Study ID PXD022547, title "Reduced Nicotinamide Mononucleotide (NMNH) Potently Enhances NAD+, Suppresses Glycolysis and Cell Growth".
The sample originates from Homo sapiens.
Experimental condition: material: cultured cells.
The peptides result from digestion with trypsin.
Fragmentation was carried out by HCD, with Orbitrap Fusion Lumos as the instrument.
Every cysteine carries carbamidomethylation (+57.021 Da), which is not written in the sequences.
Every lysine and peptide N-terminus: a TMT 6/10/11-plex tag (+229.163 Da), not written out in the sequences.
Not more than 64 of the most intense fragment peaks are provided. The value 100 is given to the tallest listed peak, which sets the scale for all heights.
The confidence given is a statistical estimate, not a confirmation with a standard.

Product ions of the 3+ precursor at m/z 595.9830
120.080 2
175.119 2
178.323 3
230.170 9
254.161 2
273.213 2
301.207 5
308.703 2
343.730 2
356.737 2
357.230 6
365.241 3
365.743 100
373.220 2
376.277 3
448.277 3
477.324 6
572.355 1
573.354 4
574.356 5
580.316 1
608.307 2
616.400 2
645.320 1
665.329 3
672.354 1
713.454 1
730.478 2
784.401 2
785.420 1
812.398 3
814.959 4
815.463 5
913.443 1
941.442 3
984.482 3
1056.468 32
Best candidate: AFCGFEDPRTK
Confidence in the match: 99%
Mods: only the fixed ones
Chemical formula: C74[13C]8H126N18[15N]2O22S
Mass error: -0.8 ppm
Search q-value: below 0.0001
Organism: Homo sapiens
Neutral mass: 1784.927 Da
Peaks accounted for: 120.080 = imm F, 230.170 = tag ion, 254.161 = int(PR), 273.213 = a1, 301.207 = b1, 308.703 = y3-NH3++, 356.737 = y4-H2O++, 357.230 = y4-NH3++, 365.743 = y4++, 376.277 = y1, 448.277 = b2, 477.324 = y2, 580.316 = a3, 608.307 = b3, 616.400 = y3-NH3, 665.329 = b4, 713.454 = y4-NH3, 730.478 = y4, 784.401 = a5, 812.398 = b5, 913.443 = a6, 941.442 = b6, 1056.468 = b7